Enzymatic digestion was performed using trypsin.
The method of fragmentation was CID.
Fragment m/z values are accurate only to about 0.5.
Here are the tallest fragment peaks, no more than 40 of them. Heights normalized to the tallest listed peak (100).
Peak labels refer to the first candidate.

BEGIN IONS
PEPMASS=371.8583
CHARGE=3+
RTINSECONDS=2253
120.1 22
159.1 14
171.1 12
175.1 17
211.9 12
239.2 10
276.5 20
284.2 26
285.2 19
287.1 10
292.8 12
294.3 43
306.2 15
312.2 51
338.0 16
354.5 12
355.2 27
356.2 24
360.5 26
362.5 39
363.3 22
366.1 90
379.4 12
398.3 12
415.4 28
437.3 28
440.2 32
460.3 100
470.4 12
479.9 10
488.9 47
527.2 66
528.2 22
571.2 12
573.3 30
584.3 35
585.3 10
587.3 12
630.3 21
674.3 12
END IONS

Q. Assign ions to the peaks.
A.
- y1 +R, 175.1
- y2 +H, 312.2
- y3 +Q, 440.2
- y4 +F, 587.3
- y4(2+), 294.3
- y6(2+) +IE, 415.4
- y7(2+) +F, 488.9
- b3 +HFI, 398.3
- b4 +E, 527.2
- b5 +F, 674.3
- b7(2+) +QH, 470.4
- prec-H2O(3+), 366.1
- Imm-F, 120.1
- b4 13C, 528.2

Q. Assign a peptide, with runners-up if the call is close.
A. HFIEFQHR 99%

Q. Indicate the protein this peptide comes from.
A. Galectin (A0A8W8LC26), residues 283 to 290 (other genes whose proteins hold it: 2).

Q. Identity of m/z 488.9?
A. You are looking at y7(2+) at m/z 488.9, which corresponds to the last 7 residues (FIEFQHR), charge 2+.

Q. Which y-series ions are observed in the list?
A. y1, y2, y3, y4, y6 and y7.